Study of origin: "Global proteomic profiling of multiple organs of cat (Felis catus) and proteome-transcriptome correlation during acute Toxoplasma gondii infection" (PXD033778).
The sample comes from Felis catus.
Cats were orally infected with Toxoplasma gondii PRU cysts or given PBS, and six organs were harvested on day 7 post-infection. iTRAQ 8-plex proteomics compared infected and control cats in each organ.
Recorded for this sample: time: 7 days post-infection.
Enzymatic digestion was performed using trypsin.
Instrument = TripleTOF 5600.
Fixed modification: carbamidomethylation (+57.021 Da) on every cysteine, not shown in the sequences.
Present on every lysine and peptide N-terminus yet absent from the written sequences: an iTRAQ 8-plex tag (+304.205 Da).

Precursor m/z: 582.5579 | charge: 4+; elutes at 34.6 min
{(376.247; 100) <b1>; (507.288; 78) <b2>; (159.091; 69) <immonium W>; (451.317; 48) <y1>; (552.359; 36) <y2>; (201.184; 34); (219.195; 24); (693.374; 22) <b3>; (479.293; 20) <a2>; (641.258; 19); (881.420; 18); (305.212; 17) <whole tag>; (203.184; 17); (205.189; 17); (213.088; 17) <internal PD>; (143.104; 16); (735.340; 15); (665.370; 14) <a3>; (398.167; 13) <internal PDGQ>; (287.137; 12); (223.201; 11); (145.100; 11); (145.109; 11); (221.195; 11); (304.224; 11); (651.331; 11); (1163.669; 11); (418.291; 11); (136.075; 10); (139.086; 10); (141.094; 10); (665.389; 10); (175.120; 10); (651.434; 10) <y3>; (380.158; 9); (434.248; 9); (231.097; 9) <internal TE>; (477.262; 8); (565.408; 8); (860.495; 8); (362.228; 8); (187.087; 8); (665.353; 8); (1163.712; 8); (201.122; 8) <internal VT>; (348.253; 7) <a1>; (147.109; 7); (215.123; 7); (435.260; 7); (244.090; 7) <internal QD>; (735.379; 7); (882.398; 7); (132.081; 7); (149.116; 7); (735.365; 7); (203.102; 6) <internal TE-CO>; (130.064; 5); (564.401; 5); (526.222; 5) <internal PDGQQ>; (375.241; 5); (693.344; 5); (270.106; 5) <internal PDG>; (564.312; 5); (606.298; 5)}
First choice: AMWPDGQQDITEVTK
Posterior probability: 0.90
Molecular formula: C88[13C]14H163N25[15N]2O32S
Precursor error: -2.7 ppm
Bonds covered: 6 of 14
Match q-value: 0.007
Source protein: Myosin IG (MYO1G, A0ABI7XAK1)
Location: 610-624
Taxon: Felis catus
Observed mass: 2326.202 Da